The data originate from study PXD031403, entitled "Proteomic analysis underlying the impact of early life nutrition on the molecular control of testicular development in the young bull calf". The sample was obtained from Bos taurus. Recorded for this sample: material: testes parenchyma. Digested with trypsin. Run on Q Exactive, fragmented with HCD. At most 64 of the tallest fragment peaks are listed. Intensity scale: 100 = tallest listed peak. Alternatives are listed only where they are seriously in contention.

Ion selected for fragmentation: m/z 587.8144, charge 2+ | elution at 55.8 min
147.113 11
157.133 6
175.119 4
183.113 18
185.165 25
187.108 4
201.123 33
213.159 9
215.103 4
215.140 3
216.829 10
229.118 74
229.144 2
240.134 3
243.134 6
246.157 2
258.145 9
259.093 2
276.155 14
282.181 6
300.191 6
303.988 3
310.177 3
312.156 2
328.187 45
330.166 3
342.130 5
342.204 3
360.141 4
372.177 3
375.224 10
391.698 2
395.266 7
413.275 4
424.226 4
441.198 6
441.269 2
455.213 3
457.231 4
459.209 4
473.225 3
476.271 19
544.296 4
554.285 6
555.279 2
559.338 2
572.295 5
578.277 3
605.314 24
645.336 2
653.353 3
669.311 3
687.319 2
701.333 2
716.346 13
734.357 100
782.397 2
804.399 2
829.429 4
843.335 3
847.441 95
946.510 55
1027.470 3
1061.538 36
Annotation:
ion	m/z
y1 +K	147.113
y2 +E	276.155
y3 +V	375.224
y4 +T	476.271
y5 +E	605.314
y6 +E	734.357
y7 +I	847.441
y7^2	424.226
y8 +V	946.510
y9 +D	1061.538
b2 +LD	229.118
b3 +V	328.187
b4 +I	441.269
y2-18	258.145
y6-18	716.346
y7-18	829.429
b3-18	310.177
b7-18	782.397
a2	201.123
a3	300.191
a4	413.275
internal VI-28	185.165
internal DV-28	187.108
internal VI	213.159
internal DV	215.103
internal IE-28	215.140
internal IE	243.134
internal EE	259.093
internal ETV-18	312.156
internal ETV	330.166
internal EET-18	342.130
internal VIE	342.204
internal EET	360.141
internal IEE	372.177
internal DVIE	457.231
internal EETV	459.209
internal IEET	473.225
Best match: LDVIEETVEK
Confidence: almost certain
Mods: none | Molecular formula: C51H87N11O20 | Precursor error: +1.2 ppm | Bonds covered: 9 of 9 | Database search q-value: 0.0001 | From protein: Placenta-specific protein 9 (PLAC9, Q2TBK3) | Position in protein: 49-58 | Stretches of unproven order: none